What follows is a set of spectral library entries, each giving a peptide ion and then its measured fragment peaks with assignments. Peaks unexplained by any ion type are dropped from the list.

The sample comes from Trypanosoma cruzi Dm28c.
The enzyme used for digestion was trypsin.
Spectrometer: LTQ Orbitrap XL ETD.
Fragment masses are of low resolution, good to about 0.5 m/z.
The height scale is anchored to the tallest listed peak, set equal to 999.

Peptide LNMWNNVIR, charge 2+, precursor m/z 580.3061
<peaks>
(228.04,431) (b2)
(288.26,325) (y2)
(341.14,204) (b3-H2O)
(387.30,208) (y3)
(466.76,401) (y7^2+)
(501.42,377) (y4)
(615.39,999) (y5)
(801.40,786) (y6)
(802.44,485) (y6 13C)
(932.55,522) (y7)
</peaks>
Probability: 99%

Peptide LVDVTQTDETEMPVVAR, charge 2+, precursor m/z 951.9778
<peaks>
(528.45,187) (b5)
(541.43,992) (y5)
(672.38,288) (y6)
(801.68,245) (y7)
(854.37,185) (b8-H2O)
(872.47,341) (b8)
(895.54,251) (y16^2+)
(902.47,512) (y8)
(1001.39,192) (b9)
(1146.72,279) (y10)
(1147.56,236) (y10 13C)
(1247.65,999) (y11)
(1344.75,271) (b12-H2O)
(1345.57,226) (b12-H2O 13C)
(1362.68,626) (b12)
(1363.56,250) (b12 13C)
(1476.81,987) (y13)
</peaks>
Probability: 99%